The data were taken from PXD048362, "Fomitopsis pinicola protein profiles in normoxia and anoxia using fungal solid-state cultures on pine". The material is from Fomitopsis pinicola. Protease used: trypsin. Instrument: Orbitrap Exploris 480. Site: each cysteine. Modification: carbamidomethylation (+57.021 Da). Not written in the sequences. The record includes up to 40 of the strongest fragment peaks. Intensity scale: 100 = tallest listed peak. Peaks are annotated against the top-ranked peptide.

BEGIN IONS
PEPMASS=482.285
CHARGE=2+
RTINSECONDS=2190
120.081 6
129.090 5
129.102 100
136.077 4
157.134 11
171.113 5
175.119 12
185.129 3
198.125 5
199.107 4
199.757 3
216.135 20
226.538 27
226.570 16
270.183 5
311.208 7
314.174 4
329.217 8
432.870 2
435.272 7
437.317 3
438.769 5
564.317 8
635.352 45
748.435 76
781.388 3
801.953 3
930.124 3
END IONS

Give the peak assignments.
748.435 y6, 635.352 y5, 216.135 b2, 175.119 y1, 157.134 internal-LA-CO, 329.217 b3, 564.317 y4, 435.272 y3, 311.208 b3-H2O, 120.081 Imm-F, 198.125 b2-H2O, 438.769 y7++, 199.107 b2-NH3, 314.174 internal-LAE, 185.129 internal-LA

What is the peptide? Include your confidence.
SKLAEFLR - firm